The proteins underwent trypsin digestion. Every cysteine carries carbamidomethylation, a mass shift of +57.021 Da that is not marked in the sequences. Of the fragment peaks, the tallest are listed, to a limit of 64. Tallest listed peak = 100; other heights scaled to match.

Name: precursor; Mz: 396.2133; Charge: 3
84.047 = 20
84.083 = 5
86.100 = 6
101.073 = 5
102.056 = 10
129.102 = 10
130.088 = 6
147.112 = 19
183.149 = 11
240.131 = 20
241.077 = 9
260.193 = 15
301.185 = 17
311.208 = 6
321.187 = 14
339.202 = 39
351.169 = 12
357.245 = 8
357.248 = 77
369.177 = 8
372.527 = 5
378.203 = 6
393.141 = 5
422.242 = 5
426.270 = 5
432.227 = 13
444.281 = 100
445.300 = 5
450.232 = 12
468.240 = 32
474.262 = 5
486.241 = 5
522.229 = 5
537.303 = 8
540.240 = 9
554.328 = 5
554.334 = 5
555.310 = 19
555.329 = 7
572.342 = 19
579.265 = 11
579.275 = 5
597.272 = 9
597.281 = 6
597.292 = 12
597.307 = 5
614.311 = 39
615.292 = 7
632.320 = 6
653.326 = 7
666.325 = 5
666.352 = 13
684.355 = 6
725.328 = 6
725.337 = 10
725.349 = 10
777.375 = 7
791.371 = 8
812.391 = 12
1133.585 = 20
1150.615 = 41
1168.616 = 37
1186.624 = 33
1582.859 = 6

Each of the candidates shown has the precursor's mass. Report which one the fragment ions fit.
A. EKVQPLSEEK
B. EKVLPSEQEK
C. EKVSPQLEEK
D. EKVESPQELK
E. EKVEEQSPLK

The answer is E.

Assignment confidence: high, 99%
Peaks accounted for:
102.056 a1
129.102 y1-H2O
130.088 y1-NH3
147.112 y1
240.131 b2-H2O
260.193 y2
339.202 b3-H2O
357.248 y3
426.270 y4-H2O
444.281 y4
468.240 b4-H2O
554.328 y5-H2O
555.310 y5-NH3
572.342 y5
597.292 b5-H2O
615.292 b5
684.355 y6-NH3
725.349 b6-H2O
812.391 b7-H2O
1186.624 prec